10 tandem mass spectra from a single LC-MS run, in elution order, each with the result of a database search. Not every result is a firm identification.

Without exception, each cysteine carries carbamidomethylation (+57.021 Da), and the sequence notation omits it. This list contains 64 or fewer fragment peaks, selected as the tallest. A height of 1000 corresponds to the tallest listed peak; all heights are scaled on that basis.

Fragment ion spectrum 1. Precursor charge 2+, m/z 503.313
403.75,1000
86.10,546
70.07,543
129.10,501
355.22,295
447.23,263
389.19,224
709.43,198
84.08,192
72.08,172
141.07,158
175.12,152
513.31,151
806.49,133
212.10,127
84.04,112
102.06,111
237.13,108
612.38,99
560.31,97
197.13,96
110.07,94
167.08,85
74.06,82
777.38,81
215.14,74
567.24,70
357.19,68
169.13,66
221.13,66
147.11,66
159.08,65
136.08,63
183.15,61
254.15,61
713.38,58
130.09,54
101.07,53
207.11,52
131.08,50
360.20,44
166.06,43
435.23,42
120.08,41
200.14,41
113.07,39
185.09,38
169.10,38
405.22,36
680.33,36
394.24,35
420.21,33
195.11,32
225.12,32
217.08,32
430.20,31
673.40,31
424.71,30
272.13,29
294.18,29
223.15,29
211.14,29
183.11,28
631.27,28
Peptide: AKPPVGPALR
Confidence in the match: 0.98
Also possible: n/a
Order not shown by the fragments: A1-K2, G6-L9
Peaks accounted for: 403.75 = y8²⁺ | 86.10 = immonium L/I | 70.07 = immonium P | 355.22 = y7²⁺ | 709.43 = y7 | 84.08 = immonium K-NH3 | 72.08 = immonium V | 175.12 = y1 | 513.31 = y5 | 806.49 = y8 | 612.38 = y6 | 197.13 = int. PV | 169.13 = int. PV-CO | 254.15 = int. PVG | 200.14 = b2 | 169.10 = int. PA | 394.24 = b4 | 195.11 = int. PP | 294.18 = int. PPV | 183.11 = b2-NH3

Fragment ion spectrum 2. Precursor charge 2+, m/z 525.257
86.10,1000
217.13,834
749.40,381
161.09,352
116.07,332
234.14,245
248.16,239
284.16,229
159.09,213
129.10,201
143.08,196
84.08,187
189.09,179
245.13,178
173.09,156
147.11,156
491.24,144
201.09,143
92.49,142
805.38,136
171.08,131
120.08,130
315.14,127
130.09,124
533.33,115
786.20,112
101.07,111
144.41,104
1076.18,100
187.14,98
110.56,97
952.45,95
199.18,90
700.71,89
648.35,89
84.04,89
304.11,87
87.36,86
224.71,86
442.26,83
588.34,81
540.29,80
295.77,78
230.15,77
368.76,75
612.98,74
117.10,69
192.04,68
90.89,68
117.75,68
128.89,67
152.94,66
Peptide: PFWQNETK
Confidence in the match: 0.99
Also possible: n/a
Protein: phosphoenolpyruvate carboxykinase (GTP) (LOC115570473, A0A671VLK4)
Taxon: Sparus aurata
Order not shown by the fragments: W3-Q4, N5-E6
Peaks accounted for: 217.13 = a2 | 248.16 = y2 | 159.09 = immonium W | 129.10 = y1-H2O | 84.08 = immonium K-NH3 | 245.13 = b2 | 147.11 = y1 | 491.24 = y4 | 805.38 = y6 | 120.08 = immonium F | 130.09 = y1-NH3 | 101.07 = immonium Q | 952.45 = y7 | 84.04 = immonium E-H2O | 230.15 = y2-H2O

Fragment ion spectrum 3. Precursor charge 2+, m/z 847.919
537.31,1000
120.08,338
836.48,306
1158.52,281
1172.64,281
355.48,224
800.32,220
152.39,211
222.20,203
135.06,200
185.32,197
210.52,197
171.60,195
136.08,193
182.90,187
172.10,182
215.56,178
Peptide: VETNYDHWLPPPAR
Confidence in the match: 0.60
Also possible: n/a
Peaks accounted for: 537.31 = y5 | 836.48 = y7 | 1158.52 = b9 | 136.08 = immonium Y

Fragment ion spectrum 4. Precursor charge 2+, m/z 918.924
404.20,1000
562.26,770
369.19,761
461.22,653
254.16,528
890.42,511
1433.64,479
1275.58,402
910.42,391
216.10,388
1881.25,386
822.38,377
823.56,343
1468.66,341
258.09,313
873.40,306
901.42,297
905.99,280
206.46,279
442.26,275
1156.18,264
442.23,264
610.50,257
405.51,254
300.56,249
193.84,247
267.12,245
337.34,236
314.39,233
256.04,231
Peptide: no confident match

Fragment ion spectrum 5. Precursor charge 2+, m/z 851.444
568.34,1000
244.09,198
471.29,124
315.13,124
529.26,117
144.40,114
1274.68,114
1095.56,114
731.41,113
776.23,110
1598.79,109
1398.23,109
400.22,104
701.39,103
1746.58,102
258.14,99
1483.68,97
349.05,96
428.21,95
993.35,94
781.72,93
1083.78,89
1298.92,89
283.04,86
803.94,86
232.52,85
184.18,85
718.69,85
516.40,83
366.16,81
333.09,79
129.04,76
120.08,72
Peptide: N[Deamidated]GAALTNSIQYPPVQK
Confidence in the match: 0.85
Also possible: n/a
Protein: Ig-like domain-containing protein (A0A671USN8)
Taxon: Sparus aurata
Order not shown by the fragments: N1-A3, N7-Q10, P13-K16
Peaks accounted for: 568.34 = y5 | 244.09 = b3 | 471.29 = y4 | 315.13 = b4 | 529.26 = b6 | 1274.68 = y11 | 731.41 = y6 | 400.22 = a5 | 258.14 = y2-NH3 | 428.21 = b5

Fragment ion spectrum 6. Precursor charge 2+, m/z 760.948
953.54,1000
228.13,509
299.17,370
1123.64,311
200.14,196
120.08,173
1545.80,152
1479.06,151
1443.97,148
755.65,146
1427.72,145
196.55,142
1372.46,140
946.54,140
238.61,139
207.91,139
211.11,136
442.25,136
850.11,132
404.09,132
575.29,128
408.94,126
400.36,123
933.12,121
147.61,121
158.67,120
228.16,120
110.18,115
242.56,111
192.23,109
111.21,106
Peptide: NLAVGLPPLEQLTR
Confidence in the match: 0.65
Also possible: n/a
Peaks accounted for: 953.54 = y8 | 228.13 = b2 | 299.17 = b3 | 1123.64 = y10 | 200.14 = a2 | 211.11 = b2-NH3

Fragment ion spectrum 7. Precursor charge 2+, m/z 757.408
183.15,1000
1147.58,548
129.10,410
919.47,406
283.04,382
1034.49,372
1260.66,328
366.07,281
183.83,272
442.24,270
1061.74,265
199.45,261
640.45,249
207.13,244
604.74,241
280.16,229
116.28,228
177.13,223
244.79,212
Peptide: GVPLLDTLDLTDNK
Confidence in the match: 0.90
Also possible: n/a
Protein: LRRCT domain-containing protein (A0A671WBN0)
Taxon: Sparus aurata
Order not shown by the fragments: G1-P3, T7-K14
Peaks accounted for: 1147.58 = y10 | 129.10 = a2 | 919.47 = y8 | 1034.49 = y9 | 1260.66 = y11

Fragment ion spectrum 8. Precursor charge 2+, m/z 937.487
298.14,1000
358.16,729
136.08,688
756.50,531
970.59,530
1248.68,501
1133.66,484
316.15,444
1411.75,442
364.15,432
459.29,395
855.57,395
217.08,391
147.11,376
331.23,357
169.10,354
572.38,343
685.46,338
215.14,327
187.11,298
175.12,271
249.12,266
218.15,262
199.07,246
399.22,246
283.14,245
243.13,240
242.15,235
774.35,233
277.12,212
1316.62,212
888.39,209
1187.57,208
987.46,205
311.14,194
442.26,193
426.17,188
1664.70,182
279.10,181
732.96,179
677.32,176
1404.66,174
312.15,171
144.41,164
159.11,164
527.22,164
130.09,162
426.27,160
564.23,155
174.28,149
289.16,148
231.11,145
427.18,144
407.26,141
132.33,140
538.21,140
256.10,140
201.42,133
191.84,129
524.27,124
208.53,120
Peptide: VSEFYDYDVALIQLAK
Confidence in the match: 0.99
Also possible: n/a
Protein: C3/C5 convertase (LOC115594248, A0A671VIF6)
Taxon: Sparus aurata
Order not shown by the fragments: V1-S2
Peaks accounted for: 298.14 = b3-H2O | 136.08 = immonium Y | 756.50 = y7 | 970.59 = y9 | 1248.68 = y11 | 1133.66 = y10 | 316.15 = b3 | 1411.75 = y12 | 364.15 = int. SEF | 459.29 = y4 | 855.57 = y8 | 217.08 = int. SE | 147.11 = y1 | 331.23 = y3 | 169.10 = b2-H2O | 572.38 = y5 | 685.46 = y6 | 187.11 = b2 | 249.12 = int. EF-CO | 218.15 = y2 | 199.07 = int. SE-H2O | 399.22 = int. DVAL | 283.14 = int. FY-CO | 242.15 = int. IQ | 277.12 = int. EF | 311.14 = int. FY | 442.26 = y4-NH3 | 426.17 = int. FYD | 279.10 = int. YD | 159.11 = a2 | 527.22 = int. SEFY | 130.09 = y1-NH3 | 426.27 = int. ALIQ

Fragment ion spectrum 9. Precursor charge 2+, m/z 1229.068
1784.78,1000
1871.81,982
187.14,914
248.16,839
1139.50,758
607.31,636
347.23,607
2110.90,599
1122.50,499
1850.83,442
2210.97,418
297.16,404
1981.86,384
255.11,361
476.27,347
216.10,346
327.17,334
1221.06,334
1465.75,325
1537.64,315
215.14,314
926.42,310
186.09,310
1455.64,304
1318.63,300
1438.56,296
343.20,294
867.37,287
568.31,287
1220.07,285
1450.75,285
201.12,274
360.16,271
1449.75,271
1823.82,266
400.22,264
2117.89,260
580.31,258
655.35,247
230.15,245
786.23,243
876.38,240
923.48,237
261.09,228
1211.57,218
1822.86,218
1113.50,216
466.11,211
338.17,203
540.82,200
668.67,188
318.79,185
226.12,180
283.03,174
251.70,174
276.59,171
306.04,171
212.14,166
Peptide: TLQGSVSPMTDSFYNTVMEVTK with a sodium ion in place of a proton (+21.982 Da); the site is not settled
Confidence in the match: 0.90
Also possible: n/a
Peaks accounted for: 1784.78 = y15 | 1871.81 = y16 | 187.14 = a2 | 248.16 = y2 | 1139.50 = b11 | 607.31 = y5 | 347.23 = y3 | 2110.90 = b19 | 1850.83 = b17 | 1981.86 = b18 | 476.27 = y4 | 216.10 = int. NT | 215.14 = b2 | 186.09 = int. QG | 1455.64 = y12 | 1318.63 = y11 | 343.20 = b3 | 568.31 = b6-H2O | 1220.07 = precursor-H2O²⁺ | 201.12 = int. TV | 360.16 = int. VME | 400.22 = b4 | 655.35 = b7-H2O | 230.15 = y2-H2O | 261.09 = int. ME | 1113.50 = y20-NH3²⁺

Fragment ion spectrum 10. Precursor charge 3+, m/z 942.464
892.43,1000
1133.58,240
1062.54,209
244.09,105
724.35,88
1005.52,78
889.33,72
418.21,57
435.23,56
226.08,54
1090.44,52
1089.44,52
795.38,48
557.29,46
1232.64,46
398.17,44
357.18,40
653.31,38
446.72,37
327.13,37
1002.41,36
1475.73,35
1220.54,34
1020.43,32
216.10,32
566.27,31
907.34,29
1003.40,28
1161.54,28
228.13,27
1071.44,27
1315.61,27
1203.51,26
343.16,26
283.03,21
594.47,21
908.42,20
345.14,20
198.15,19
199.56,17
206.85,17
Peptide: ENTADDNFLSLLNEVAGIP[Oxidation]AASMPYR at M+1
Confidence in the match: 0.90
Also possible: n/a
Protein: Fatty acid synthase (FASN, A0A671VFH0)
Taxon: Sparus aurata
Order not shown by the fragments: E1-N2, A4-F8, S10-L11, L12-I18, P24-R26
Peaks accounted for: 244.09 = b2 | 724.35 = y6 | 889.33 = b8-H2O | 418.21 = y3-NH3 | 435.23 = y3 | 226.08 = b2-H2O | 1090.44 = b10-NH3 | 1089.44 = b10-H2O | 795.38 = y7 | 398.17 = b4-H2O | 357.18 = int. LNE | 653.31 = y5 | 327.13 = b3-H2O | 1002.41 = b9-H2O | 1220.54 = b11 | 1020.43 = b9 | 216.10 = a2 | 566.27 = y4 | 907.34 = b8 | 1003.40 = b9-NH3 | 228.13 = int. VAG | 1315.61 = b12-H2O | 1203.51 = b11-NH3 | 343.16 = int. NEV | 908.42 = y8 | 345.14 = b3

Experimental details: The sample material stems from Sparus aurata. Digestion of the proteins employed trypsin. MS/MS acquired on Q Exactive.